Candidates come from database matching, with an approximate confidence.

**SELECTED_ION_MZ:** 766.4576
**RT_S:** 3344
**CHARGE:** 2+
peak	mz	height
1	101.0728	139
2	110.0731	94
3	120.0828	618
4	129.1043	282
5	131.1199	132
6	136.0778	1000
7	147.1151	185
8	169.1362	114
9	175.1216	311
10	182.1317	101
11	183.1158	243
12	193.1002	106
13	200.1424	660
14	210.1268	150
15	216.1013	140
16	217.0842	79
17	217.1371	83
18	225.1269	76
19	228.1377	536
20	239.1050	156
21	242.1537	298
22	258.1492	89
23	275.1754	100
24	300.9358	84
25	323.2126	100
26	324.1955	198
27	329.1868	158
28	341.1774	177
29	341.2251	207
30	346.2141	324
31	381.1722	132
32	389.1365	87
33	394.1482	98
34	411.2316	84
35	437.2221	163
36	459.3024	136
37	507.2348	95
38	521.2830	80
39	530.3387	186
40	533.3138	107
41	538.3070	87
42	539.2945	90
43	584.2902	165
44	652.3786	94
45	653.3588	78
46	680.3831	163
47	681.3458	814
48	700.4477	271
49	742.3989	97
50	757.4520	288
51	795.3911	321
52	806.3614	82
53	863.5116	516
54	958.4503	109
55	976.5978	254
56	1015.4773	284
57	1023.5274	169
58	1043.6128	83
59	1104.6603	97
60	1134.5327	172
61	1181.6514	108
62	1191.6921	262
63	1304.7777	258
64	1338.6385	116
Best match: QVLSQIYGLAIAQK
Est. probability: 0.99
Modified residues: none; Molecular formula: C70H118N18O20; Calculated mass: 1530.8770 Da; Explained intensity: 53%; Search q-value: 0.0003; Source protein: DNA mismatch repair protein MutL (mutL, A0A2X0S420); Position in protein: 206-219; Organism: Brochothrix thermosphacta; Neutral mass: 1530.901 Da
Identified fragments:
y1 147.1151
y2 275.1754
y3 346.2141
y4 459.3024
y5 530.3387
y7 700.4477
y8 863.5116
y9 976.5978
y10 1104.6603
y11 1191.6921
y12 1304.7777
b2 228.1377
b3 341.2251
y1-H2O 129.1043
y2-NH3 258.1492
y3-NH3 329.1868
b2-H2O 210.1268
b3-H2O 323.2126
b3-NH3 324.1955
b4-NH3 411.2316
b5-H2O 538.3070
b5-NH3 539.2945
b6-NH3 652.3786
a1 101.0728
a2 200.1424
parent-H2O++ 757.4520
int SQ 216.1013
Y immonium 136.0778
Another precursor seems to contribute: LQVTHYYNDFGYDPFFDR (3+), giving y1 175.1216, b2 242.1537, y3 437.2221, y4 584.2902, y5 681.3458, b6 742.3989, b9 1134.5327, b11 1338.6385

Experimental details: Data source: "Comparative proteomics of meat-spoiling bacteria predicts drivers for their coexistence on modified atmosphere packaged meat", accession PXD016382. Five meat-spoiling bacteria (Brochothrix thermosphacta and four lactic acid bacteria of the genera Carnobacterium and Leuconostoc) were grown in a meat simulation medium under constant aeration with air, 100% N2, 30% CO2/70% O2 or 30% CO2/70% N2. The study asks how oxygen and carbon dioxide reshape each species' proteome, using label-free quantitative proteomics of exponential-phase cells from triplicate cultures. Sample details: material: bacterial cells; medium: meat simulation medium; time: exponential growth phase. Proteins were digested with trypsin. Recorded with HCD fragmentation (instrument: Q Exactive HF-X).